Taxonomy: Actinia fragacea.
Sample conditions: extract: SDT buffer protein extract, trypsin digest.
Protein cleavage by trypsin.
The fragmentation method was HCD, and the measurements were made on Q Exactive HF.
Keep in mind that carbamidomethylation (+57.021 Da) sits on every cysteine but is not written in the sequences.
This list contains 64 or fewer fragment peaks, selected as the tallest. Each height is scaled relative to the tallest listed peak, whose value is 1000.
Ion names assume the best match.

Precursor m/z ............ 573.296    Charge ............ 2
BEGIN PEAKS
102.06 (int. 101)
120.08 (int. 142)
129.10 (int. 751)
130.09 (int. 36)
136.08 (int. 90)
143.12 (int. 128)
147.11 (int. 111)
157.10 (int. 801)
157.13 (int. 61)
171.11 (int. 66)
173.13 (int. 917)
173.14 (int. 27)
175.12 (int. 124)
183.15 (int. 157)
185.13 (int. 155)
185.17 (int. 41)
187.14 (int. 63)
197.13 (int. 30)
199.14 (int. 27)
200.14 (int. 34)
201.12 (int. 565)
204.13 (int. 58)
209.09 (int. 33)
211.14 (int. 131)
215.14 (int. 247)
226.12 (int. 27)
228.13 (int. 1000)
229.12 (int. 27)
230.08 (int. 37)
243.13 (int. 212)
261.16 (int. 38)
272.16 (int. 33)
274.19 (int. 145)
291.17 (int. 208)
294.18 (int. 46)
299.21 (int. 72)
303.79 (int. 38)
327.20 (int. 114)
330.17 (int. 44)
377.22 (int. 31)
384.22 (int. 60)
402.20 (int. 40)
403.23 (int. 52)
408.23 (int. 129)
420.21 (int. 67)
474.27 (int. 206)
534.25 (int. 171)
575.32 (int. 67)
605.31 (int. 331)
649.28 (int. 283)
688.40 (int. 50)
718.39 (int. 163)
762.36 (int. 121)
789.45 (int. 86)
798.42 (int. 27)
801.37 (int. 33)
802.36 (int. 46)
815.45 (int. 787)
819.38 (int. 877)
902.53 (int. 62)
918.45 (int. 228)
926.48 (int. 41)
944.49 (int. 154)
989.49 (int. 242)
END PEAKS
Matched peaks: y1 147.11 | y2 204.13 | y3 291.17 | y4 420.21 | y5 534.25 | y6 649.28 | y7 762.36 | y8 819.38 | y9 918.45 | y10 989.49 | b1 157.10 | b2 228.13 | b3 327.20 | b4 384.22 | y1-NH3 130.09 | y4-H2O 402.20 | y8-H2O 801.37 | y8-NH3 802.36 | a1 129.10 | a2 200.14 | a3 299.21 | int(AV-CO) 143.12 | int(AV) 171.11 | int(ID-CO) 201.12 | int(ID) 229.12 | int(DN) 230.08 | Imm-E 102.06
Call: [Carbamyl]-IAVGIDNESGK
Certainty: 90%
Formula: C47H80N14O19 | Bonds covered: 10 of 10 | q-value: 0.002 | From protein: DELTA-actitoxin-Afr1a (B9W5G6) | Location: 33-43 | Observed mass: 1144.577 Da | Order taken from the database: none